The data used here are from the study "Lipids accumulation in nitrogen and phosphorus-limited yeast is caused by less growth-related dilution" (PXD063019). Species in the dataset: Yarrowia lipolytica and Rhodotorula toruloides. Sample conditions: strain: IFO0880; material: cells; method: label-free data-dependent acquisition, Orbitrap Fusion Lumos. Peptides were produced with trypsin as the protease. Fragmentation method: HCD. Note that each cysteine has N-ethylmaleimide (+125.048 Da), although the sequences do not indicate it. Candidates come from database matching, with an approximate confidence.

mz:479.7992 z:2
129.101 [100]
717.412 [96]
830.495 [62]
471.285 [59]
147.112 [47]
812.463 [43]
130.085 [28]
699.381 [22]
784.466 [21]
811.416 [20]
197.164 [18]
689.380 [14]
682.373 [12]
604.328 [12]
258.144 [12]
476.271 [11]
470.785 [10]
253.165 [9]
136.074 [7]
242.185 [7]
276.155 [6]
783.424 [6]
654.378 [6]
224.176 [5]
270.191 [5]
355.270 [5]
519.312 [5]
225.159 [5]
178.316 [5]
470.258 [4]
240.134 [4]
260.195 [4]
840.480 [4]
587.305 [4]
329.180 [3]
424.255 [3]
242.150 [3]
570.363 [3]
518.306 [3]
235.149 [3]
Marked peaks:
147.112,y1 +K
276.155,y2 +E
476.271,y4 +SL
604.328,y5 +Q
717.412,y6 +L
830.495,y7 +I
242.185,b2 +KI
355.270,b3 +L
570.363,b5 +QS
129.101,y1-18
130.085,y1-17
258.144,y2-18
587.305,y5-17
224.176,b2-18
225.159,b2-17
471.285,prec-17^2
242.150,int. LQ
329.180,int. LQS
ID: KILQSLEK
Conf.: 99%
PTMs: none | Chemical formula: C43H79N11O13 | Precursor error: -2.1 ppm | Share of listed intensity explained: 67% | Backbone bonds with an ion: 7 of 7 | Observed mass: 957.584 Da | Order not shown by the fragments: none